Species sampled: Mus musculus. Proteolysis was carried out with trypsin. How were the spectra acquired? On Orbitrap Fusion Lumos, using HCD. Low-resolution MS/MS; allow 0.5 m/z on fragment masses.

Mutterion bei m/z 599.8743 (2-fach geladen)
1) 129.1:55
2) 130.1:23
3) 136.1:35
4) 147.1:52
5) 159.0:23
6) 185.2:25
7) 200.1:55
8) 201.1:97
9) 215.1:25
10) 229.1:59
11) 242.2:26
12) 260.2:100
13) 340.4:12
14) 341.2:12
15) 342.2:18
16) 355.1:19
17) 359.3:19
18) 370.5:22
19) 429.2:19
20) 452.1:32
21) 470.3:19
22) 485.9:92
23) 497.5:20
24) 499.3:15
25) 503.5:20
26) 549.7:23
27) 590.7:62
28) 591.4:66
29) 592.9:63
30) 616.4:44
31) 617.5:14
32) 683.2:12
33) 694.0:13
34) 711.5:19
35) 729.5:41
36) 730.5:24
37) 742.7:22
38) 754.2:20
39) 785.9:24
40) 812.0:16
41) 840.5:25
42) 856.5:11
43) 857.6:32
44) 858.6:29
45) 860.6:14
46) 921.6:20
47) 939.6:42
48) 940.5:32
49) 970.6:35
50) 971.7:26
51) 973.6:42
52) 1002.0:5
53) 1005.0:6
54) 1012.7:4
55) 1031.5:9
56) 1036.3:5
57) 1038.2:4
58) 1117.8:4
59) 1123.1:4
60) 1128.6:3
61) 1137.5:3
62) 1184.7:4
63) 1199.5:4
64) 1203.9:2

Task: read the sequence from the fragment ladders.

The precursor m/z of 599.8743 at charge 2+ translates to a neutral mass of 1197.734 Da.

y series | from C-terminus | start H2O + H+ (19.018):
y1 147.1: +128.1 = K/Q
y2 260.2: +113.1 = L/I
y4 503.5: +243.3 = maybe D + K/Q, or E + N, or G + W, or R + S; order not shown
y5 616.4: +112.9 = L/I
y6 729.5: +113.1 = L/I
y7 857.6: +128.1 = K/Q
y8 970.6: +113.0 = L/I
Delta mass, final y ion to intact peptide (MH+): 228.1 = maybe D + L/I, or E + V, or M + P, or N + N; order not shown

With a proton (1.007) as the starting point, the b ladder from the N-terminus reads:
b2 229.1: +228.1 = maybe D + L/I, or E + V, or M + P, or N + N; order not shown
b3 342.2: +113.1 = L/I
b4 470.3: +128.1 = K/Q
b ion 939.6: +469.3 = a gap, not read here
Remaining mass between the last b ion and MH+ - H2O: 241.1 = maybe K/Q + L/I; order not shown

These steps get as far as <228.1>L(K/Q)LL<243.3>L(K/Q), leaving the gaps open. L is written for L/I.

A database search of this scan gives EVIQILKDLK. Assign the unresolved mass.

228.1 = EV (calculated 228.111)
243.3 = KD (calculated 243.122)
Whole peptide: calculated 1197.733 Da, measured 1197.734.

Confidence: 0.99
Ion assignments:
  129.1 y1-H2O
  147.1 y1
  201.1 a2
  229.1 b2
  242.2 y2-H2O
  260.2 y2
  342.2 b3
  429.2 y7^2
  470.3 b4
  485.9 y8^2
  503.5 y4
  590.7 prec-H2O^2
  616.4 y5
  617.5 y5 M+1
  711.5 y6-H2O
  729.5 y6
  730.5 y6 M+1
  840.5 y7-NH3
  857.6 y7
  921.6 b8-H2O
  939.6 b8
  940.5 b8 M+1
  970.6 y8
  971.7 y8 M+1